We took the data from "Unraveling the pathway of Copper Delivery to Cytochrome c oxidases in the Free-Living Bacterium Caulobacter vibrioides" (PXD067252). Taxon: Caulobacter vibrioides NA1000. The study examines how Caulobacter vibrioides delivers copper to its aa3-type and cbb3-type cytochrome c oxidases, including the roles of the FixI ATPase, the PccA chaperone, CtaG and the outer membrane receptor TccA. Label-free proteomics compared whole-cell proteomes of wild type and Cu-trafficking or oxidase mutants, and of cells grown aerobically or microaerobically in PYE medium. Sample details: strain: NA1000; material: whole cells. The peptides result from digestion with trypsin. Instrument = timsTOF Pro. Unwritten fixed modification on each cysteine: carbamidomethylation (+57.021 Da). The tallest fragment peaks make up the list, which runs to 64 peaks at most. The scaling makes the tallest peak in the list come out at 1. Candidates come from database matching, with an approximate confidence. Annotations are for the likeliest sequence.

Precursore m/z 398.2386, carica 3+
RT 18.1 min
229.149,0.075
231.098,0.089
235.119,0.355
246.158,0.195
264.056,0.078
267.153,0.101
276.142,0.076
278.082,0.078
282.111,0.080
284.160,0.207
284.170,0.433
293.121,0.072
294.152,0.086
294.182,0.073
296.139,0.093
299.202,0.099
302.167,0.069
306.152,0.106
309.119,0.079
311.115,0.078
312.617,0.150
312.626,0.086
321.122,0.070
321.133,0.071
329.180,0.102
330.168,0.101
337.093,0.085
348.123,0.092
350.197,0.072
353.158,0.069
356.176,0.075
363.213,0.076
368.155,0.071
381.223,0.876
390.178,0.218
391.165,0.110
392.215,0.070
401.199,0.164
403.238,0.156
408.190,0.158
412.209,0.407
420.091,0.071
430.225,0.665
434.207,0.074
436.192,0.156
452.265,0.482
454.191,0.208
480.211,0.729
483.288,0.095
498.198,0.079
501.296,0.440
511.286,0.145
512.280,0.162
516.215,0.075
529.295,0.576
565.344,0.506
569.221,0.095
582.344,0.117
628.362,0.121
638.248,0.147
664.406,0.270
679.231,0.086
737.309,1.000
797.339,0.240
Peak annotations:
y(2) +HK 284.170
y(3) +P 381.223
y(4) +A 452.265
y(5) +L 565.344
y(6) +V 664.406
b(4) 430.225
b(5) +V 529.295
b(6) +V 628.362
y(3)-H2O 363.213
b(3)-NH3 284.160
b(4)-H2O 412.209
b(5)-H2O 511.286
APH internal 306.152
ATEV internal 401.199
Best candidate: KATEVVLAPHK - secure
PTMs: none | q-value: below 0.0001 | From protein: Homogentisate 1,2-dioxygenase (hmgA, B8H072) | Protein positions: 371-381 | Species: Caulobacter vibrioides | Precursor neutral mass: 1191.694 Da